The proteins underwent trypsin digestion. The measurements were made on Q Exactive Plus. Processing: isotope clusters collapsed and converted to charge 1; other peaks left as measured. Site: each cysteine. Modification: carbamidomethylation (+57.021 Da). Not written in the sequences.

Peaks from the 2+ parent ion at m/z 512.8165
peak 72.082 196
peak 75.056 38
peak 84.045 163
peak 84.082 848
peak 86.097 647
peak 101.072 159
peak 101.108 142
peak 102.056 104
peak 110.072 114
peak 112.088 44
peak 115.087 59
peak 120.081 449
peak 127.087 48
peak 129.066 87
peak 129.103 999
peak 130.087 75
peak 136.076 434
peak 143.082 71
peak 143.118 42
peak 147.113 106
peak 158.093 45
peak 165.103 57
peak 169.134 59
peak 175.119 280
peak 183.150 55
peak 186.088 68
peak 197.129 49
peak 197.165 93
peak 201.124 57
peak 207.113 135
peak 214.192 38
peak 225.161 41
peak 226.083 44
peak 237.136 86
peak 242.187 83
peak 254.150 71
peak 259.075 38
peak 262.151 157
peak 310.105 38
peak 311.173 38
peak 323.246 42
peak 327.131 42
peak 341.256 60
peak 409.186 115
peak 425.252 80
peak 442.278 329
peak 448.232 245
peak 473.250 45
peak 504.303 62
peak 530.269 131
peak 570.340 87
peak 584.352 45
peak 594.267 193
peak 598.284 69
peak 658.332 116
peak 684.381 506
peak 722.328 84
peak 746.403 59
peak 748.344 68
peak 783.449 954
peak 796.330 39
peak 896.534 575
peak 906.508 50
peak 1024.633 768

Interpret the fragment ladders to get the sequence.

The neutral mass of the precursor (m/z 512.8165, 2+) is 1023.618 Da.

With water plus a proton (19.018) as the starting point, the y ladder from the C-terminus reads:
y1 175.119: +156.101 = R
y ion 442.278: +267.159 = an unread stretch
y ion 570.340: +128.062 = Q
y ion 684.381: +114.041 = N
y ion 783.449: +99.068 = V
y ion 896.534: +113.085 = L/I
Step from the last y ion to MH+: 128.09 = K

We read the b series from the N-terminus, starting from a proton (1.007):
b2 242.187: +241.180 = tentatively K + L/I, order unknown
b3 341.256: +99.069 = V

These steps get as far as KLVNQ{267.159}R, leaving the gaps open. Each L may be isoleucine.

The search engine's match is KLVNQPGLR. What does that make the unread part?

- PGL: calculated 267.158, observed 267.159
Total: 1023.619 Da calculated, 1023.618 Da from the precursor.

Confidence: 0.99
Annotation: 175.119 (y1); 442.278 (y4); 570.340 (y5); 684.381 (y6); 783.449 (y7); 896.534 (y8); 242.187 (b2); 341.256 (b3); 158.093 (y1-NH3); 425.252 (y4-NH3); 225.161 (b2-NH3); 323.246 (b3-H2O); 101.108 (a1); 214.192 (a2); 504.303 (prec-NH3++); 1024.633 (prec); 72.082 (Imm-V); 84.045 (Imm-Q-NH3); 84.082 (Imm-K-NH3); 86.097 (Imm-L/I); 101.072 (Imm-Q); 112.088 (Imm-R-NH3)